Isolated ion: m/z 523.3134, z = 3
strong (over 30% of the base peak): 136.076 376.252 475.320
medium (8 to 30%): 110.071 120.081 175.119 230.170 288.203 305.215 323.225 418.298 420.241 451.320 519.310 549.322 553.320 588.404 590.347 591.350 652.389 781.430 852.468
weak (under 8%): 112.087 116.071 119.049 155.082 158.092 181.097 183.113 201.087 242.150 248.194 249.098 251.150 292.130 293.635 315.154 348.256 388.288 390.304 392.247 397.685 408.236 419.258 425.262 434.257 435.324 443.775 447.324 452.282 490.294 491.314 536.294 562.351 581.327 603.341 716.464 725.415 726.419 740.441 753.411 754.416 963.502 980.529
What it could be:
  (tmtpro)-AVLQAEVQHLR, 0.99
Modifications: a TMTpro tag on the N-terminus | Molecular formula: C63[13C]7H119N19[15N]2O19 | Precursor mass error: +1.1 ppm | Intensity explained: 46% | From protein: Signal-induced proliferation-associated 1-like protein 2 (SIPA1L2, Q9P2F8)
Annotated peaks:
  110.071 Imm-H
  112.087 Imm-R-NH3
  158.092 y1-NH3
  175.119 y1
  201.087 AE internal
  242.150 LQ internal
  251.150 HL internal
  288.203 y2
  305.215 tag ion
  348.256 a1
  376.252 b1
  408.236 y3-NH3
  425.262 y3
  447.324 a2
  475.320 b2
  536.294 y4-NH3
  553.320 y4
  588.404 b3
  652.389 y5
  716.464 b4
  781.430 y6
  852.468 y7
  963.502 y8-NH3
  980.529 y8

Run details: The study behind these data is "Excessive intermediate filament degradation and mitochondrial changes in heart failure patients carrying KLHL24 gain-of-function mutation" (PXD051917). This one is from Homo sapiens. Digestion was done with trypsin. Precursors were fragmented using HCD; instrument: Orbitrap Exploris 480.